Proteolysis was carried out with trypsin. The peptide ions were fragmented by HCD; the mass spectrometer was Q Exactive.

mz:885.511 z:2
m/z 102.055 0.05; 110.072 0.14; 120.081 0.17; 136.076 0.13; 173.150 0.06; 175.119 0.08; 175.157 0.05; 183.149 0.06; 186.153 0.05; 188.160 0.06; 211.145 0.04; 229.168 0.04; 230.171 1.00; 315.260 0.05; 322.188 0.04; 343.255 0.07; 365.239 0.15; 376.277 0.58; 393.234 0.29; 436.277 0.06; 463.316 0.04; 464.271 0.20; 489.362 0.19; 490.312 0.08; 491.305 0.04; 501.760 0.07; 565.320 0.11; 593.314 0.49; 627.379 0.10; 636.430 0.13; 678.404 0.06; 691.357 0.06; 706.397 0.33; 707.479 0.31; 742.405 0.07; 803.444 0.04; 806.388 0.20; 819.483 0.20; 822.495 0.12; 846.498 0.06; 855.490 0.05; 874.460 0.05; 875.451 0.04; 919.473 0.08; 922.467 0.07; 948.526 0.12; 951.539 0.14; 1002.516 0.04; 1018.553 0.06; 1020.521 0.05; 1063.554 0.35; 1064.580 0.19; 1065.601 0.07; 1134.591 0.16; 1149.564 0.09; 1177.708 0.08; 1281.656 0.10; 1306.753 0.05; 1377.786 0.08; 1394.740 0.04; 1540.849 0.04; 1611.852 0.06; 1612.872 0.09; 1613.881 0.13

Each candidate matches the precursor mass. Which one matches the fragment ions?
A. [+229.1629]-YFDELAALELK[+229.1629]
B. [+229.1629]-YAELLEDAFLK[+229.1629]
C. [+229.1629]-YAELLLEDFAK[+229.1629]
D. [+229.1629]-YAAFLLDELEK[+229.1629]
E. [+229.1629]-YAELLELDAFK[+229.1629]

[+229.1629]-YAELLEDAFLK[+229.1629], listed as B.

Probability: 0.99
Peak labels:
immonium E	102.055
immonium F	120.081
immonium Y	136.076
cleaved tag	230.171
a1	365.239
y1	376.277
b1	393.234
a2	436.277
b2	464.271
y2	489.362
a3	565.320
b3	593.314
y3	636.430
a4	678.404
b4	706.397
b5	819.483
y5	822.495
b6	948.526
y6	951.539
b7	1063.554
b8	1134.591
y8	1177.708
b9	1281.656
y9	1306.753
y10	1377.786
b10	1394.740